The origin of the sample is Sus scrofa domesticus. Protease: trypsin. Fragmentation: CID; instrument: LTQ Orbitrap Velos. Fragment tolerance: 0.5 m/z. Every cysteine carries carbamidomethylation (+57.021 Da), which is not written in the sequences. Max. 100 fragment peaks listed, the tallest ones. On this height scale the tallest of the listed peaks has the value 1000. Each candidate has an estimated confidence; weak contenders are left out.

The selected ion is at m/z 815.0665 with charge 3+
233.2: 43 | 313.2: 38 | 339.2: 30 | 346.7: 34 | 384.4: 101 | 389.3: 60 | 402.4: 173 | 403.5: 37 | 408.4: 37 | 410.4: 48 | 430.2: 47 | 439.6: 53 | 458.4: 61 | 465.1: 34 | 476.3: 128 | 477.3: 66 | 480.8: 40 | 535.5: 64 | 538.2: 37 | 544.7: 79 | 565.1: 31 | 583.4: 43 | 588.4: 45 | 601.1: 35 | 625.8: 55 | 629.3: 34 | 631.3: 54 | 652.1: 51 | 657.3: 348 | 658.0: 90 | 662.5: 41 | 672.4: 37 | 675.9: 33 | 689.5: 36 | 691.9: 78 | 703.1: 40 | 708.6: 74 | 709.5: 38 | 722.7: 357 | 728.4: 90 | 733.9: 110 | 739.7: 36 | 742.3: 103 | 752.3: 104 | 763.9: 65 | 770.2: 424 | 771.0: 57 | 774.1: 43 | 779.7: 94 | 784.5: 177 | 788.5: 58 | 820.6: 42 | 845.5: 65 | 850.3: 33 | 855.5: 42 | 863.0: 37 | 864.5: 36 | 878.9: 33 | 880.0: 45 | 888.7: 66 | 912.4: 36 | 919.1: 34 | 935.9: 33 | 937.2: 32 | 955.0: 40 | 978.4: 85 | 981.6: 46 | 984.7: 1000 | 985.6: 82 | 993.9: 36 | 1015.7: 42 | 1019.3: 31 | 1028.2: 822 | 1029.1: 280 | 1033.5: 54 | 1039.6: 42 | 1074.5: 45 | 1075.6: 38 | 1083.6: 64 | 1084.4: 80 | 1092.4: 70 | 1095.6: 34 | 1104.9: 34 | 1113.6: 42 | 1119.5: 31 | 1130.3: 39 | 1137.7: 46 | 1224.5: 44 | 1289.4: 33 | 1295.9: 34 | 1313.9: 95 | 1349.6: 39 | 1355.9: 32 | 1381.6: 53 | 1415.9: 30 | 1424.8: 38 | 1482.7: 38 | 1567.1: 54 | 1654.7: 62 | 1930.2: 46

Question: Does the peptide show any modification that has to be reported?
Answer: No.

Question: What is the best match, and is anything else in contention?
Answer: FLQSPNMSPQPQGAEKDSVPGTK
Match confidence: 99%
Close rivals: -

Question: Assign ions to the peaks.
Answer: 233.2 a(2)+ | 384.4 y(4)-H2O+ | 389.3 b(3)+ | 402.4 y(4)+ | 403.5 y(4)+ isotope | 458.4 b(4)-H2O+ | 476.3 b(4)+ | 588.4 y(6)+ | 657.3 y(13)++ | 722.7 y(21)-H2O+++ | 742.3 b(14)++ | 770.2 y(15)++ | 984.7 y(19)++ | 1028.2 y(20)++ | 1092.4 y(21)++ | 1113.6 b(10)-NH3+ | 1313.9 y(13)+ | 1355.9 b(12)+

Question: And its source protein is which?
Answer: Spermatogenesis associated 32 (A0A8D1KCP9), residues 295 to 317; it is shared, with other genes numbering 7.

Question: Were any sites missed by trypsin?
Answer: 1 (after K16).